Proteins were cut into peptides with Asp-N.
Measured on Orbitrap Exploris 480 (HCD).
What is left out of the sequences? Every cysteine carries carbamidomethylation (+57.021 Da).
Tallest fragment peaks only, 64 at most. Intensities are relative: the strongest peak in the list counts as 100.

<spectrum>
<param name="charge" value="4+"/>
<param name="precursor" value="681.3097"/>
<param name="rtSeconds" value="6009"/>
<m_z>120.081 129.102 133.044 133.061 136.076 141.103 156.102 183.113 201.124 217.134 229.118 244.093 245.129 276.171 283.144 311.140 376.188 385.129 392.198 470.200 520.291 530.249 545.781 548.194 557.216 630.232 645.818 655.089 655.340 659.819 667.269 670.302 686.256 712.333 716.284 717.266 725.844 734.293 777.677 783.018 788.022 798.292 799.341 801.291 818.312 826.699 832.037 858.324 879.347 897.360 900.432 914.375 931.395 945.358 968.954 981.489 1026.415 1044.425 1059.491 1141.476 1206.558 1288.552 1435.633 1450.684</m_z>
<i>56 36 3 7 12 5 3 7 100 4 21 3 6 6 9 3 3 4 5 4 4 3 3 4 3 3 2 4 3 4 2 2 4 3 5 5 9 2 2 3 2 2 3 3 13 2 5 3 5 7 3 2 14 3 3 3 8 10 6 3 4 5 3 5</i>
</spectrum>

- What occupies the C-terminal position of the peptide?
  It is asparagine (N).

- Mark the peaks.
  133.06 (y1 +N), 470.20 (y4 +HAE), 630.23 (y5 +C), 717.27 (y6 +S), 818.31 (y7 +T), 931.40 (y8 +L), 1059.49 (y9 +K), 530.25 (y9^2), 1206.56 (y10 +F), 1450.68 (y12 +PF), 725.84 (y12^2), 900.43 (y15^2 +YSV), 968.95 (y16^2 +H), 783.02 (y19^3 +YSC), 832.04 (y20^3 +F), 229.12 (b2 +DL), 376.19 (b3 +F), 244.09 (y2-18), 801.29 (y7-17), 914.38 (y8-17), 201.12 (a2), 217.13 (int PF-28), 245.13 (int PF), 276.17 (int FK), 283.14 (int FY-28), 311.14 (int FY), 385.13 (int SCH), 392.20 (int PFF), 520.29 (int PFFK), 548.19 (int YSCH), 120.08 (Imm-F), 133.04 (Imm-C(cam)), 136.08 (Imm-Y)

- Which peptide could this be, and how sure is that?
  DLFYSCHYSVPFFKLTSCHAEN (prob. 99%)

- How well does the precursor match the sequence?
  The calculated m/z is 681.3071, so the error is +3.9 ppm.

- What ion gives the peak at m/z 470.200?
  m/z 470.200, ion y4, the last 4 residues (HAEN), charge 1+.